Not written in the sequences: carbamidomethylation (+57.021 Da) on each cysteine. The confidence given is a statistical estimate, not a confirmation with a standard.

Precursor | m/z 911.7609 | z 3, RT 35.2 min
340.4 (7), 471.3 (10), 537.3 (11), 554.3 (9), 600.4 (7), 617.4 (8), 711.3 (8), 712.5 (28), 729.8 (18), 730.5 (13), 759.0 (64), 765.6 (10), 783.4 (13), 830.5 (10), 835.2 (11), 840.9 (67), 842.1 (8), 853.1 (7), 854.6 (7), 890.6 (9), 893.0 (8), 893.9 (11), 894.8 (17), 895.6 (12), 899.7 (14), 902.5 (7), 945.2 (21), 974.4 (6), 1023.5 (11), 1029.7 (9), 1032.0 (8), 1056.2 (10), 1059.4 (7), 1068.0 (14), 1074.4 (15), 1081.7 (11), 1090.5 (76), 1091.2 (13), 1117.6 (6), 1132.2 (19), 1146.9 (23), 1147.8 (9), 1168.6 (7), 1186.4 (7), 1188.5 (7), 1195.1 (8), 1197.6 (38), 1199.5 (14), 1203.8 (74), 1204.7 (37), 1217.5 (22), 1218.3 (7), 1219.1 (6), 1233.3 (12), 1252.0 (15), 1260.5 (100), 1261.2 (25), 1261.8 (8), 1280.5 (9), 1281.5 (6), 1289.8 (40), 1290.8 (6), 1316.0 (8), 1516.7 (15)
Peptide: NVINIPHLGASTPESEENCAEMAIH (0.99)
Modified residues: only the fixed ones | Formula: C114H181N33O41S2 | Precursor error: +2.7 ppm | Intensity explained: 66% | Measured neutral mass: 2732.261 Da | Stretches of unproven order: N1-V2, P6-A10, S11-T12, P13-E16, N18-C19, A20-E21
Fragment annotation: 1260.5 (y_23 2+), 1090.5 (y_20 2+), 1203.8 (y_22 2+), 840.9 (y_23 3+), 759.0 (y_13 2+), 1289.8 (b_24 2+), 1197.6 (b_22 2+), 1146.9 (y_21 2+), 1217.5 (b_12), 945.2 (y_8), 1132.2 (b_21 2+), 894.8 (b_17 2+), 1516.7 (y_13), 1074.4 (y_9), 1199.5 (b_12-H2O), 1233.3 (b_23 2+), 537.3 (b_5-NH3), 1081.7 (y_20-H2O 2+), 830.5 (b_16 2+), 471.3 (y_4), 1029.7 (b_10), 1280.5 (b_24-H2O 2+), 554.3 (b_5), 1032.0 (b_19 2+), 1195.1 (y_22-H2O 2+), 853.1 (y_15 2+), 1218.3 (b_12 13C), 1186.4 (y_10-NH3), 1188.5 (b_22-H2O 2+), 340.4 (y_3)

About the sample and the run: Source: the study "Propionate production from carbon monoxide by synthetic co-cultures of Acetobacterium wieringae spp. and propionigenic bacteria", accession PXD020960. Organisms in this study: Acetobacterium wieringae and Anaerotignum neopropionicum DSM 3847. Conditions of this sample: strain: Acetobacterium wieringae strain JM + Anaerotignum neopropionicum DSM 3847; material: cell pellet; treatment: carbon monoxide with 20 mM acetate; medium: basal medium with 1 mM formate, 0.1 g/L yeast extract, 20 mM acetate, CO/N2/CO2 (50:30:20) headspace; time: day 15; extract: SDS lysate, in-gel trypsin digest; fraction: gel slice 1. Protein digestion was performed with trypsin. Data were collected with CID fragmentation on LTQ Orbitrap. Fragment masses are of low resolution, good to about 0.5 m/z.